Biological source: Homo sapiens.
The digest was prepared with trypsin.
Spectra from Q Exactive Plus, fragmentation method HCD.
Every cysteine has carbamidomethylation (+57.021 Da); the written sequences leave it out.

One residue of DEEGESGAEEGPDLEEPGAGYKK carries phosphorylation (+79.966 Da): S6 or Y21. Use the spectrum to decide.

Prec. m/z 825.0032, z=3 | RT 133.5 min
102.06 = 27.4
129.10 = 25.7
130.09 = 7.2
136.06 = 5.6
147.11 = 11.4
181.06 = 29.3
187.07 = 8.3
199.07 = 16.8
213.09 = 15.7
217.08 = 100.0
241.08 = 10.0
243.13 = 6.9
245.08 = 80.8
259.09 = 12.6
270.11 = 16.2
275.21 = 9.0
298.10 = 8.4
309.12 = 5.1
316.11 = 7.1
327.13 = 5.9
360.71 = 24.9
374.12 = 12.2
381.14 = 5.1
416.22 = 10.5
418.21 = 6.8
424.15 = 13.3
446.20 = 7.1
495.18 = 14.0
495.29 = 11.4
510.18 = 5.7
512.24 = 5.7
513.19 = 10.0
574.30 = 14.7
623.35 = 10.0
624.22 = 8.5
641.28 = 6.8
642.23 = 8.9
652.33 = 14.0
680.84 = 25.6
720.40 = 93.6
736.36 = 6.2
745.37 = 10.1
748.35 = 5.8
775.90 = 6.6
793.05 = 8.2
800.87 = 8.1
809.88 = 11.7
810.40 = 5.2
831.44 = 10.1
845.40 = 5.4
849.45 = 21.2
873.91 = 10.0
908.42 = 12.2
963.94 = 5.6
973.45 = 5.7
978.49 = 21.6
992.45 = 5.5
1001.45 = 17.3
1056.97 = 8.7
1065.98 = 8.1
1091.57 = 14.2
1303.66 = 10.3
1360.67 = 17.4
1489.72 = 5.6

There is a fit between y7²⁺ at 360.71, y13²⁺ at 680.84 and y7 at 720.40 and S6, and none between y7²⁺ at 360.71, y13²⁺ at 680.84 and y7 at 720.40 and Y21. DEEGES[Phospho]GAEEGPDLEEPGAGYKK, modified at S6.

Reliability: 99%
Labelled peaks:
147.11: y1
275.21: y2
495.29: y4
623.35: y6
720.40: y7
360.71: y7²⁺
849.45: y8
978.49: y9
1091.57: y10
1303.66: y12
652.33: y12²⁺
1360.67: y13
680.84: y13²⁺
1489.72: y14
745.37: y14²⁺
809.88: y15²⁺
845.40: y16²⁺
873.91: y17²⁺
245.08: b2
374.12: b3
129.10: y1-H2O
130.09: y1-NH3
831.44: y8-H2O
416.22: y8-H2O²⁺
736.36: y14-H2O²⁺
800.87: y15-H2O²⁺
908.42: y18-H3PO4²⁺
1001.45: y20-H3PO4²⁺
1065.98: y21-H3PO4²⁺
217.08: a2
187.07: internal EG
213.09: internal PD
241.08: internal EE-H2O
243.13: internal LE
259.09: internal EE
270.11: internal GPD
298.10: internal EEG-H2O
316.11: internal EEG
446.20: internal PGAGY
574.30: internal PGAGYK
102.06: immonium E